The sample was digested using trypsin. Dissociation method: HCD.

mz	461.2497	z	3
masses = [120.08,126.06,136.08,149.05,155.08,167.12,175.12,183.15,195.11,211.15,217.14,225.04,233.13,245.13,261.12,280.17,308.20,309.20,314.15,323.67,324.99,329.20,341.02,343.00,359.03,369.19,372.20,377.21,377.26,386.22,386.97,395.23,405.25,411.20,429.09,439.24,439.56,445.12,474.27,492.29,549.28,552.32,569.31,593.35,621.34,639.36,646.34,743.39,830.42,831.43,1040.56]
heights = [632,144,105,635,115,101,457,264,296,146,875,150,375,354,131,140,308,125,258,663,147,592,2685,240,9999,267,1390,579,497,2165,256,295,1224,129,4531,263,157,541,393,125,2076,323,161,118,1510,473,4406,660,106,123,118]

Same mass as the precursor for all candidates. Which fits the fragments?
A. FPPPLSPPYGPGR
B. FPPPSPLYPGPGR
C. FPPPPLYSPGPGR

A, which is FPPPLSPPYGPGR.

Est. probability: 99%
Peak labels:
m/z 175.12: y1
m/z 329.20: y3
m/z 386.22: y4
m/z 549.28: y5
m/z 646.34: y6
m/z 323.67: y6++
m/z 743.39: y7
m/z 372.20: y7++
m/z 830.42: y8
m/z 1040.56: y10
m/z 569.31: y11++
m/z 245.13: b2
m/z 439.24: b4
m/z 552.32: b5
m/z 639.36: b6
m/z 369.19: y4-NH3
m/z 621.34: b6-H2O
m/z 217.14: a2
m/z 155.08: internal-GP
m/z 167.12: internal-PP-CO
m/z 183.15: internal-PL-CO
m/z 195.11: internal-PP
m/z 211.15: internal-PL
m/z 233.13: internal-PY-CO
m/z 261.12: internal-PY
m/z 308.20: internal-PPL
m/z 395.23: internal-PPLS
m/z 405.25: internal-PPPL
m/z 120.08: imm F
m/z 136.08: imm Y